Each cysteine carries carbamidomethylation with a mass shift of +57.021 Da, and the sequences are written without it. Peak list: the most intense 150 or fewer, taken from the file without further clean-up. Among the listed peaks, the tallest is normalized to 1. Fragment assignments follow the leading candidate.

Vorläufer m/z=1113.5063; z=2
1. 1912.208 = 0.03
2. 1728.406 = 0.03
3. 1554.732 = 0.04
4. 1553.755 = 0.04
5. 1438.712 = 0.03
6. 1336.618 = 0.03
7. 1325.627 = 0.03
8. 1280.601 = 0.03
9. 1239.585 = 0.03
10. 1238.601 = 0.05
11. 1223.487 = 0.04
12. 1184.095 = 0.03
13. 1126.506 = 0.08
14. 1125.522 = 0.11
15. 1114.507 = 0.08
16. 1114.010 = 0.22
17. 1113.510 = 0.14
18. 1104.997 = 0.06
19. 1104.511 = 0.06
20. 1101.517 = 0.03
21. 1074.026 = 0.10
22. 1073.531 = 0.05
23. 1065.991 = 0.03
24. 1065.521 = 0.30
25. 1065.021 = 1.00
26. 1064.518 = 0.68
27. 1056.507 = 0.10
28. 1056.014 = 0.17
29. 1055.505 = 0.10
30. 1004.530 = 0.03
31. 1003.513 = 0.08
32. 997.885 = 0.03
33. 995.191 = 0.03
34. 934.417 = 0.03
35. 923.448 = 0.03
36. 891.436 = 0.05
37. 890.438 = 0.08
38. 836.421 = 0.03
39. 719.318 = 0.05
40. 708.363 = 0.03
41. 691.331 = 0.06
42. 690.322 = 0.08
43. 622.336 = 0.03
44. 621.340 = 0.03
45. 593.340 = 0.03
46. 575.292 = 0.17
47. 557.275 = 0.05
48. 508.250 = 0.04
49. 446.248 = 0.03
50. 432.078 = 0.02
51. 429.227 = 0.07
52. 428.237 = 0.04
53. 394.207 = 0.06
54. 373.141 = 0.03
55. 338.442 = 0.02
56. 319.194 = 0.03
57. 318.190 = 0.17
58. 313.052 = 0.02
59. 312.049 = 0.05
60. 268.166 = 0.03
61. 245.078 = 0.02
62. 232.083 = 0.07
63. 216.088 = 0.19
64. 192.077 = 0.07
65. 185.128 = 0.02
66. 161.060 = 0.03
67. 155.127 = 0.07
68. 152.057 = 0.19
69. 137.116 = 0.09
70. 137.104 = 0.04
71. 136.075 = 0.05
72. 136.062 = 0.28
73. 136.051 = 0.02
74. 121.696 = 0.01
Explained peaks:
* 136.075 = immonium Y
* 137.116 = y1-H2O
* 155.127 = y1
* 245.078 = internal DE
* 268.166 = b2
* 318.190 = y2
* 319.194 = y2 iso1
* 373.141 = internal DEQ
* 394.207 = b4-H3PO4
* 428.237 = y3-H2O
* 429.227 = y3-NH3
* 446.248 = y3
* 508.250 = b5-H3PO4
* 557.275 = y4-H2O
* 575.292 = y4
* 621.340 = b6-H3PO4
* 690.322 = y5
* 691.331 = y5 iso1
* 708.363 = b7-H3PO4
* 719.318 = b6
* 836.421 = b9-H3PO4
* 890.438 = y7
* 891.436 = y7 iso1
* 923.448 = b10-H3PO4
* 934.417 = b9
* 1003.513 = y8
* 1004.530 = y8 iso1
* 1064.518 = precursor-H3PO4++
* 1065.021 = precursor-H3PO4++ iso1
* 1065.521 = precursor-H3PO4++ iso2
* 1101.517 = y9-NH3
* 1104.511 = precursor-H2O++
* 1104.997 = precursor-NH3++
* 1113.510 = precursor++
* 1114.010 = precursor++ iso1
* 1114.507 = precursor++ iso2
* 1125.522 = b12-H3PO4
* 1223.487 = b12
* 1238.601 = b13-H3PO4
* 1239.585 = b13-H3PO4 iso1
* 1325.627 = b14-H3PO4
* 1336.618 = b13
* 1438.712 = b15-H3PO4
* 1553.755 = b16-H3PO4
Sequence: R[Label:13C(6)15N(4)]TGS[Phospho]NISGASSDISLDEQYK[Label:13C(6)15N(2)]
Confidence: high
Chemical formula: C75[13C]12H143N20[15N]6O39P
Calculated monoisotopic mass: 2224.9968 Da
Precursor mass error: +0.6 ppm
Backbone bonds with an ion: 10 of 19
Source protein: Oxysterol-binding protein 1 (OSBP, P22059)
Protein's organism: Homo sapiens
Observed mass: 2224.998 Da
Residues whose order the peaks leave open: R1-T2, G3-I6, S7-A9, S10-D12, S14-L15

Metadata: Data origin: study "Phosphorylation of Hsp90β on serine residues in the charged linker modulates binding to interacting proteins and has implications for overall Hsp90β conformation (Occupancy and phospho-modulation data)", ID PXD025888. The analysed material came from Homo sapiens. These spectra were measured on Orbitrap Fusion.